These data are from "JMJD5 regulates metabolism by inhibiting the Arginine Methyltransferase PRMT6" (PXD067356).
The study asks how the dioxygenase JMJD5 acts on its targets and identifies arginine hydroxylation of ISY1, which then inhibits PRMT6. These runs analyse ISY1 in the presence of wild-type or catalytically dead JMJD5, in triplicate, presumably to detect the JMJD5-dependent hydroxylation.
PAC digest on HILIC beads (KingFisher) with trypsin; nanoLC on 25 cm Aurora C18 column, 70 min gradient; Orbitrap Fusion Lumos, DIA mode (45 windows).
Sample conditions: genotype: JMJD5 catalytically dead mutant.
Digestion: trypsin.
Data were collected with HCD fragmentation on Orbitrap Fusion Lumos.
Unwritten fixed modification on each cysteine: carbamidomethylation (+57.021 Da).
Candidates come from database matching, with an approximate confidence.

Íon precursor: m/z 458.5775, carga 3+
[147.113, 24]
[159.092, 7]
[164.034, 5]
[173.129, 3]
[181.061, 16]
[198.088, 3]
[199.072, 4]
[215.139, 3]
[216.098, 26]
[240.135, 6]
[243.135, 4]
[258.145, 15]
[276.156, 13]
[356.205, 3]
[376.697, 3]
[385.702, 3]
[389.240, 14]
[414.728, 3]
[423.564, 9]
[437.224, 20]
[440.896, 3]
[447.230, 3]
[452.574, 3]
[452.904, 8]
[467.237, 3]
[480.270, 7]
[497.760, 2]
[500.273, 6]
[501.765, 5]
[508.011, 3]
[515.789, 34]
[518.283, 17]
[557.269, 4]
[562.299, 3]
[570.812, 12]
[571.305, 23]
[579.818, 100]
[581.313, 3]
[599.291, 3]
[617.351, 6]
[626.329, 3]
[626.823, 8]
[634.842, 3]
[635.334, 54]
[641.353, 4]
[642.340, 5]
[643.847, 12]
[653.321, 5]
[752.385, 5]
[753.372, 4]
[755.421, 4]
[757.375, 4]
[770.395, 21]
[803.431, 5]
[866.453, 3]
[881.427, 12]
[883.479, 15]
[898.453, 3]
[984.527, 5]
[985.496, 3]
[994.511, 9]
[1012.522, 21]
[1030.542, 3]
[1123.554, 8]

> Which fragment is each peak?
{"147.113": "y1", "276.156": "y2", "389.240": "y3", "518.283": "y4", "617.351": "y5", "803.431": "y6", "480.270": "y7++", "515.789": "y8++", "579.818": "y9++", "643.847": "y10++", "216.098": "b2", "757.375": "b6", "985.496": "b8", "258.145": "y2-H2O", "500.273": "y4-H2O", "570.812": "y9-H2O++", "634.842": "y10-H2O++", "635.334": "y10-NH3++", "198.088": "b2-H2O", "199.072": "b2-NH3", "452.574": "precursor-H2O+++", "452.904": "precursor-NH3+++", "215.139": "EL-CO internal", "243.135": "EL internal", "356.205": "QAR internal", "159.092": "immonium W"}

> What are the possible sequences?
#1 SQQARWVELEK, probability 0.99

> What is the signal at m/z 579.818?
Assignment for m/z 579.818: y9++, i.e. the last 9 residues (QARWVELEK), charge 2+.

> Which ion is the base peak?
You are looking at y9++ at m/z 579.818, which corresponds to the last 9 residues (QARWVELEK), charge 2+.

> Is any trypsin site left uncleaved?
1 skipped, after R5.